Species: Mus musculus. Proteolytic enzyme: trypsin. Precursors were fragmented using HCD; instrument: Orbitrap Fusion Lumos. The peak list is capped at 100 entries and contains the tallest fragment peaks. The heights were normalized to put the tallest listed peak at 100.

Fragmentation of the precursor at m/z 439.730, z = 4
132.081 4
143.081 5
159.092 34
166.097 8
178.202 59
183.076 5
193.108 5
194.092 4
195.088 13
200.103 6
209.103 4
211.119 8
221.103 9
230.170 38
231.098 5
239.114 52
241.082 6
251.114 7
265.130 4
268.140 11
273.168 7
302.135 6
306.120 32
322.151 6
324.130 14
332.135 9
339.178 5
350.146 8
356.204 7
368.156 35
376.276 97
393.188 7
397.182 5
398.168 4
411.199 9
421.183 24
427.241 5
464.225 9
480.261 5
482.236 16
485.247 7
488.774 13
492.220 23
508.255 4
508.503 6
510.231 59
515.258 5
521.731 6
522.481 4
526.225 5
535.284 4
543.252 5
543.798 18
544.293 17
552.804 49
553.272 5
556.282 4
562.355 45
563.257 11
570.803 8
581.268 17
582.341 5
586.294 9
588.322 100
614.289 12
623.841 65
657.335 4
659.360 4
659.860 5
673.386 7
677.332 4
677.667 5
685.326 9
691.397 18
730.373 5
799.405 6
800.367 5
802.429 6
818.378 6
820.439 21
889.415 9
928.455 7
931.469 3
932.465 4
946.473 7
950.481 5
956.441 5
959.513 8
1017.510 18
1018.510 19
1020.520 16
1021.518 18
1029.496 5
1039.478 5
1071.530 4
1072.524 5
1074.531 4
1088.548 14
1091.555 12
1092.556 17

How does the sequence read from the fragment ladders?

Since the precursor at m/z 439.730 has charge 4+, its neutral mass is 1754.891 Da.

Take water plus a proton (19.018) as the start and read the y series from the C-terminus:
y1 376.276: +357.258 = K(+229.16)
y2 562.355: +186.079 = W
y3 691.397: +129.042 = E
y4 820.439: +129.042 = E
From the final y ion to the whole peptide (MH+): 935.46 = residues not identified by this step

Reading the b ions from the N-terminus, with a proton (1.007) as the start:
b2 239.114: +238.107 = tentatively H + T, order unknown
b3 368.156: +129.042 = E
b5 510.231: +142.075 = maybe A + A
b6 581.268: +71.037 = A

From b 581.268, y 820.439 and the neutral mass: 355.20 = residues not identified by this step

Putting the steps together: [238.107 Da]E[142.075 Da]A[355.20 Da]EEWK[TMT6plex]. This is not a full sequence.

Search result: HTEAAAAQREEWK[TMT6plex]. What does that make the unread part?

- HT: calculated 238.107, observed 238.107
- AA: calculated 142.074, observed 142.075
- AQR: calculated 355.197, observed 355.20
The whole peptide comes to 1754.890 Da, against 1754.891 measured.

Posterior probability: 99%
Interpreted peaks:
143.081,AA internal
159.092,W immonium
200.103,AQ internal
211.119,a2
221.103,b2-H2O
230.170,whole tag
231.098,TE internal
239.114,b2
273.168,y2-NH3(2+)
302.135,TEA internal
350.146,b3-H2O
356.204,AQR internal
368.156,b3
376.276,y1
421.183,b4-H2O
427.241,AAQR internal
480.261,y5-NH3(2+)
482.236,a5
485.247,AQRE internal
488.774,y5(2+)
492.220,b5-H2O
510.231,b5
543.252,QREE internal
543.798,y6-H2O(2+)
544.293,y6-NH3(2+)
552.804,y6(2+)
553.272,a6
562.355,y2
563.257,b6-H2O
581.268,b6
588.322,y7(2+)
623.841,y8(2+)
659.360,y9(2+)
659.860,y9(2+) isotope
673.386,y3-H2O
691.397,y3
802.429,y4-H2O
820.439,y4
959.513,y5-NH3